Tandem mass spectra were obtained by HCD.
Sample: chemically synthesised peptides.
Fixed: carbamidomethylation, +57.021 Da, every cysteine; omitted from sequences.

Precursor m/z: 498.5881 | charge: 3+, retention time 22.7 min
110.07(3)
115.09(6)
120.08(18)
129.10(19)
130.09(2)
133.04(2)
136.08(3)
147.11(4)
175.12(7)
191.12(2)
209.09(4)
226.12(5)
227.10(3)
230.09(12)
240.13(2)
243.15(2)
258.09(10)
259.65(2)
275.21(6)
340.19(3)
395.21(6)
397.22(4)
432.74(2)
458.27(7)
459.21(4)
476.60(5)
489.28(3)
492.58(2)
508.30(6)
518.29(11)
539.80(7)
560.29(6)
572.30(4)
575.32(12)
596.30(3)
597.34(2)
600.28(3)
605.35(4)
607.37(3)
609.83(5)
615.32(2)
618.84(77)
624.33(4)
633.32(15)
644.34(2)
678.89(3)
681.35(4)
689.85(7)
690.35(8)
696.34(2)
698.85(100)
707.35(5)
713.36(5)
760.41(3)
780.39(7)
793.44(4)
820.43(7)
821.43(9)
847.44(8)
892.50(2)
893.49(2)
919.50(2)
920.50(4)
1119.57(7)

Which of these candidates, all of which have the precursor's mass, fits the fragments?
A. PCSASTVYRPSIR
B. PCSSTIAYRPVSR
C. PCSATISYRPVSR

C. b and y ions matched in the spectrum: 6 for A, 6 for B and 9 for C.

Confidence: very strong
Fragment matches: 133.04 is immonium C(cam), 136.08 is immonium Y, 175.12 is y1, 230.09 is a2, 258.09 is b2, 432.74 is y7²⁺, 458.27 is y4, 489.28 is y8²⁺, 492.58 is precursor-H2O³⁺, 539.80 is y9²⁺, 575.32 is y10²⁺, 609.83 is y11-H2O²⁺, 618.84 is y11²⁺, 689.85 is y12-H2O²⁺, 690.35 is y12-NH3²⁺, 698.85 is y12²⁺, 760.41 is y6-NH3, 847.44 is y7-NH3